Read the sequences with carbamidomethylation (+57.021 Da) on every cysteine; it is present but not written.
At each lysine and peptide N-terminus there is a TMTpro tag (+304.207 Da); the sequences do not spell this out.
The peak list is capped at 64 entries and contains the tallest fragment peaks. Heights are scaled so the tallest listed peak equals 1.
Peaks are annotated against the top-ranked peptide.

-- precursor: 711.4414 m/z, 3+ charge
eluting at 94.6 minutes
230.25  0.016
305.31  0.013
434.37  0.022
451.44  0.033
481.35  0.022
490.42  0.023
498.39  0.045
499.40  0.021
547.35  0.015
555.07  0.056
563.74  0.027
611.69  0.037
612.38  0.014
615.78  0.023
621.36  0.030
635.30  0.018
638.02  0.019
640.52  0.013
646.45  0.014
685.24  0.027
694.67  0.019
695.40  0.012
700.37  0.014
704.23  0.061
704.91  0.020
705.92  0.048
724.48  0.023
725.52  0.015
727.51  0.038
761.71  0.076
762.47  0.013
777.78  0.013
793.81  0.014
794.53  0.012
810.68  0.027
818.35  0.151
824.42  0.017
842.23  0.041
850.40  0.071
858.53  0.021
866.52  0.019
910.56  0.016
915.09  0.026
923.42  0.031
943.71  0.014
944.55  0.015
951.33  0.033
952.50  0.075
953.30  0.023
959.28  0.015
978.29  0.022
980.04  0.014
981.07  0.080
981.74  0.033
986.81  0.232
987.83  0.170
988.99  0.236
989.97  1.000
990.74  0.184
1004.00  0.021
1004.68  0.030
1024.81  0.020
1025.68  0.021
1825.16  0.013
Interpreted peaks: y4 = 498.39, y6 = 724.48, y8 = 910.56, y9 = 1024.81, y12^2 = 850.40, b1 = 434.37, b2 = 547.35, b3^2 = 490.42, b4^2 = 555.07, b8^2 = 761.71, b9^2 = 818.35, b11^2 = 923.42, y4-17 = 481.35
Sequence: ELKENGELLPILR
Confidence: 0.99
Calculated monoisotopic mass: 2131.2862 Da
Mass error: +7.6 ppm
Cleavages seen: 9 of 12
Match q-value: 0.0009
Protein's organism: Homo sapiens
Order not shown by the fragments: G6-E7, P10-I11, L12-R13

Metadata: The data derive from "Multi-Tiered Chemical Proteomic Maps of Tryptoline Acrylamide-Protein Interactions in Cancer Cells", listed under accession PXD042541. Species: Homo sapiens. Proteolytic enzyme: trypsin. Peptides were fragmented with CID. Fragment tolerance: 0.5 m/z.